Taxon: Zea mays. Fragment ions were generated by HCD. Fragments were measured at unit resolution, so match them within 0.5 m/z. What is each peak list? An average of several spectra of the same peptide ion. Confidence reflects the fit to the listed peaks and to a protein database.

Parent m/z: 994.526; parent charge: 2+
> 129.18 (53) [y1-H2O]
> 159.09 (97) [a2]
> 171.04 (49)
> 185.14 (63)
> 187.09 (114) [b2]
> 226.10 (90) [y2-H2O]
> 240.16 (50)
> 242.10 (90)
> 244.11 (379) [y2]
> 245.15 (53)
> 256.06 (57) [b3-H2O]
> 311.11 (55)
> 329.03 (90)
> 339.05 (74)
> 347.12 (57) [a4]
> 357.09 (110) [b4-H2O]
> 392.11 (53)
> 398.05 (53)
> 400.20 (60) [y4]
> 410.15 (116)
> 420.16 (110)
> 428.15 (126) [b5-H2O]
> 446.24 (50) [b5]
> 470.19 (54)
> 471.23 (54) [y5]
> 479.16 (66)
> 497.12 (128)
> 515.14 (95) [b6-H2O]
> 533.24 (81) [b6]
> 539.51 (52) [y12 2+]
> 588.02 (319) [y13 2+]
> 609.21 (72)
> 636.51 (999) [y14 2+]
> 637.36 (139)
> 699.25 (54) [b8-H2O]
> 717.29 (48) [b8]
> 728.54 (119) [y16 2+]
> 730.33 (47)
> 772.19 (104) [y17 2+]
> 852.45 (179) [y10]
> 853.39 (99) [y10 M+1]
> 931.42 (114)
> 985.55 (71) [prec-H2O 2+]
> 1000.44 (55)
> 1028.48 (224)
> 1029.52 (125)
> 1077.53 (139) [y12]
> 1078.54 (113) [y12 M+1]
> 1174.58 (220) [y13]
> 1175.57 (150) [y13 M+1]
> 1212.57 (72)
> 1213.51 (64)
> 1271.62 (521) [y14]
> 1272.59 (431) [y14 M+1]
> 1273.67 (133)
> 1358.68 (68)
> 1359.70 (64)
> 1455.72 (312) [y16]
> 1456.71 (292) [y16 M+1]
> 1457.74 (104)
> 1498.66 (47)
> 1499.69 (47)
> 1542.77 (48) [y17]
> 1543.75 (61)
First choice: SVSTASPSPPPQPAAAAAGVPK, 0.99
Modifications: none
Elemental formula: C87H142N24O29
Matched intensity: 69%